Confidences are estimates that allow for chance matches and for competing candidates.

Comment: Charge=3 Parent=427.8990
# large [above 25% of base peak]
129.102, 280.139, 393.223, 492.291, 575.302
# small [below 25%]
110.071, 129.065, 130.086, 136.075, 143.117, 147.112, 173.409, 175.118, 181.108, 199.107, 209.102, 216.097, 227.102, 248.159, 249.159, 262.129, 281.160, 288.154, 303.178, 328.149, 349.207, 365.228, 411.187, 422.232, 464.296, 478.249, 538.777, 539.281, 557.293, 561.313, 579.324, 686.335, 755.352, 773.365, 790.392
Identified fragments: 147.11: y1, 248.16: y2, 349.21: y3, 478.25: y4, 575.30: y5, 288.15: y5^2, 790.39: y7, 209.10: b2, 280.14: b3, 393.22: b4, 492.29: b5, 579.32: b6, 129.10: y1-H2O, 130.09: y1-NH3, 557.29: y5-H2O, 686.34: y6-NH3, 773.37: y7-NH3, 262.13: b3-H2O, 561.31: b6-H2O, 281.16: b6-H2O^2, 181.11: a2, 365.23: a4, 464.30: a5, 199.11: PE-CO internal, 216.10: SQ internal, 227.10: PE internal, 328.15: PET internal, 110.07: imm H
Peptide call: HAALVSQPETTK
Posterior probability: 99%
Modified residues: none; Chemical formula: C55H92N16O19; Monoisotopic mass: 1280.6725 Da; Precursor error: +2.1 ppm; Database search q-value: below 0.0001; Protein: Microtubule-associated protein 2 (MAP2, P11137); Protein positions: 194-205; Protein's organism: Homo sapiens

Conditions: The sample is from Homo sapiens. Protein digestion was performed with trypsin. The measurements used Orbitrap Fusion as the mass spectrometer and HCD for fragmentation.